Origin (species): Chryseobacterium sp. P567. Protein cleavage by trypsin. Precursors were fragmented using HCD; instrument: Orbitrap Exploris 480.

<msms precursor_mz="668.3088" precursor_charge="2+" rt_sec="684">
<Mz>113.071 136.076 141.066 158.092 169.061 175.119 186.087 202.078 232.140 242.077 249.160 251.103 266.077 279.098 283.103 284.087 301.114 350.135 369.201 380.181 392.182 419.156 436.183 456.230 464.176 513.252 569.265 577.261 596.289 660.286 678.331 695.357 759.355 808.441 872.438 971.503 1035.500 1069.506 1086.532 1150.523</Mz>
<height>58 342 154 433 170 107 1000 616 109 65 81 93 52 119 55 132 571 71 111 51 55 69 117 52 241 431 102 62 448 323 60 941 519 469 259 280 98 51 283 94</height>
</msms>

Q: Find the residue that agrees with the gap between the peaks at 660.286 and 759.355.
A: The gap is 99.069, which matches valine (V), residue mass 99.068.

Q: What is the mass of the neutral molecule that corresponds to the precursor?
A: With 1.00728 as the proton mass, (m/z − 1.00728) × 2 = 1334.603 Da.

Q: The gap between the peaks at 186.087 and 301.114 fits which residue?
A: Gap: 115.027 | Match: aspartate (D) | Residue mass: 115.027

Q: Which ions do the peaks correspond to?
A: 175.119 is y1 | 232.140 is y2 | 369.201 is y3 | 456.230 is y4 | 513.252 is y5 | 660.286 is y6 | 759.355 is y7 | 380.181 is y7(2+) | 872.438 is y8 | 1035.500 is y9 | 1150.523 is y10 | 186.087 is b2 | 301.114 is b3 | 464.176 is b4 | 577.261 is b5 | 596.289 is y6-CH4SO | 695.357 is y7-CH4SO | 808.441 is y8-CH4SO | 971.503 is y9-CH4SO | 1086.532 is y10-CH4SO | 169.061 is b2-NH3 | 283.103 is b3-H2O | 284.087 is b3-NH3 | 158.092 is a2 | 436.183 is a4 | 251.103 is int DY-CO | 279.098 is int DY | 350.135 is int ADY | 392.182 is int DYI | 136.076 is immonium Y

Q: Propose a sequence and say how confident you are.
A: NADYIVM[Oxidation]GSHGR
Chance of being right: 99%

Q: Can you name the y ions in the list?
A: y1, y2, y3, y4, y5, y6, y7, y8, y9 and y10.